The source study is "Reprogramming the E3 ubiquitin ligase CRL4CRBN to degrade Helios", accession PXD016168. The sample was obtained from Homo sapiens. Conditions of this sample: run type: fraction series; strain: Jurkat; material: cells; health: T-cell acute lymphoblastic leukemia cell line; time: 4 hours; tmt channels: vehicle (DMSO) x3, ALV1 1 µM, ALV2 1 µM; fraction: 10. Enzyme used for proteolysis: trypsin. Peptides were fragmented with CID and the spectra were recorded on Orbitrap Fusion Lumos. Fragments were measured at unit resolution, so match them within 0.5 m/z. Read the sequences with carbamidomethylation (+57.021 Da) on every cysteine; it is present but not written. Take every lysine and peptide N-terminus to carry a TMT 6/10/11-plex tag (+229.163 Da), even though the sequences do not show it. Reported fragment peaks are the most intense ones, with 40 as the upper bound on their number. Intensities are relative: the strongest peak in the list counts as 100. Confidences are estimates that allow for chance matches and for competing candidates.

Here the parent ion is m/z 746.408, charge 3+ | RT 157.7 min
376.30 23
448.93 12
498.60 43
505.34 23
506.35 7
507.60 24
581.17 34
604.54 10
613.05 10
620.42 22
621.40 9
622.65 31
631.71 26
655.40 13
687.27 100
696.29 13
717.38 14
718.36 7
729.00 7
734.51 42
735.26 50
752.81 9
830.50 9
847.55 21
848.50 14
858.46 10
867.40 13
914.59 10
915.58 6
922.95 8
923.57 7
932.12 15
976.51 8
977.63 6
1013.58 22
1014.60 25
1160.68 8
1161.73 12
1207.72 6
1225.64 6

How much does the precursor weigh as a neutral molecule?
From (m/z − 1.00728) × 3 we get 2236.202 Da.

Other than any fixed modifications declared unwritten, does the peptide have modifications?
No, none.

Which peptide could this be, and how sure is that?
PSQITGTVFTELNDEK
ID confidence: 0.99

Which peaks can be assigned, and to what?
[(498.60, "b8-H2O^2"), (734.51, "y4"), (581.17, "b9^2"), (622.65, "b10-H2O^2"), (631.71, "b10^2"), (507.60, "b8^2"), (505.34, "y2"), (376.30, "y1"), (1013.58, "b8"), (620.42, "y3"), (847.55, "y5"), (717.38, "y4-NH3"), (867.40, "b14^2"), (696.29, "b11^2"), (655.40, "b4"), (914.59, "b7"), (613.05, "y8^2"), (830.50, "y5-NH3"), (621.40, "y3 isotope"), (752.81, "b12^2"), (1160.68, "b9"), (976.51, "y6"), (506.35, "y2 isotope"), (718.36, "y4-NH3 isotope"), (977.63, "y6 isotope"), (915.58, "b7 isotope"), (1207.72, "y8-NH3")]

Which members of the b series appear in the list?
b4, b7, b8, b9, b10, b11, b12 and b14.

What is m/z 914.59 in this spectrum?
The ion b7 gives the peak at m/z 914.59; it corresponds to the first 7 residues (PSQITGT), charge 1+.